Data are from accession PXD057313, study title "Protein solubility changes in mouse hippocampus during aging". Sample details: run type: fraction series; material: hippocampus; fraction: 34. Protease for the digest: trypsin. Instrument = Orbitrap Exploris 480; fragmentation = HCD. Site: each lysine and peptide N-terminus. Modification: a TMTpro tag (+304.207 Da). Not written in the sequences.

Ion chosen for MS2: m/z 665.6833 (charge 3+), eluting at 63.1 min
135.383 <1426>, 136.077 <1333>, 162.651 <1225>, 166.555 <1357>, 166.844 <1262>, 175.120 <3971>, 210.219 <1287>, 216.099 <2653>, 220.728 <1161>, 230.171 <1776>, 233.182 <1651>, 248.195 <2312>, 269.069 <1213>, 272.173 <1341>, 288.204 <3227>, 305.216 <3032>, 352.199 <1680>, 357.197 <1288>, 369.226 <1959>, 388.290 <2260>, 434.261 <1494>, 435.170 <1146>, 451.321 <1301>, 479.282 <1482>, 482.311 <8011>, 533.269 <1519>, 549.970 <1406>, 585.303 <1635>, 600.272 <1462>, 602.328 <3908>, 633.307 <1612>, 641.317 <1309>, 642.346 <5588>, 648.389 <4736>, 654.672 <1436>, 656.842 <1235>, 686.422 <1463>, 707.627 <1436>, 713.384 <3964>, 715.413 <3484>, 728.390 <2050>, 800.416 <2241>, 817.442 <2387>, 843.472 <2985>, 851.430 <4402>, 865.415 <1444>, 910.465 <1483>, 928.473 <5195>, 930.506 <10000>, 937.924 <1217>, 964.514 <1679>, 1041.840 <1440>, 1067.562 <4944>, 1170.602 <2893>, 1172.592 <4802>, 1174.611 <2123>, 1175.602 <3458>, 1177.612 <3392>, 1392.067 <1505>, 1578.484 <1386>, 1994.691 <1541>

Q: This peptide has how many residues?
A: It has 15 residues.

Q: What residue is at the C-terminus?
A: R = arginine.

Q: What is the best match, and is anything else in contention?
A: SSYASQHSQLGQELR
Probability: 0.99

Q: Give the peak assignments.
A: 175.12 is y1; 288.20 is y2; 602.33 is y5; 715.41 is y6; 843.47 is y7; 930.51 is y8; 1067.56 is y9; 479.28 is b2; 642.35 is b3; 713.38 is b4; 800.42 is b5; 928.47 is b6; 533.27 is b7^2; 585.30 is y5-NH3; 1177.61 is y10-H2O; 910.47 is b6-H2O; 216.10 is internal-SQ; 136.08 is immonium Y; 305.22 is cleaved tag

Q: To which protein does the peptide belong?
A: Plakophilin-4 (Pkp4, Q68FH0), residues 387 to 401.

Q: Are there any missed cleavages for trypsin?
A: The peptide contains none.

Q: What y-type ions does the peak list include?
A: y1, y2, y5, y6, y7, y8 and y9.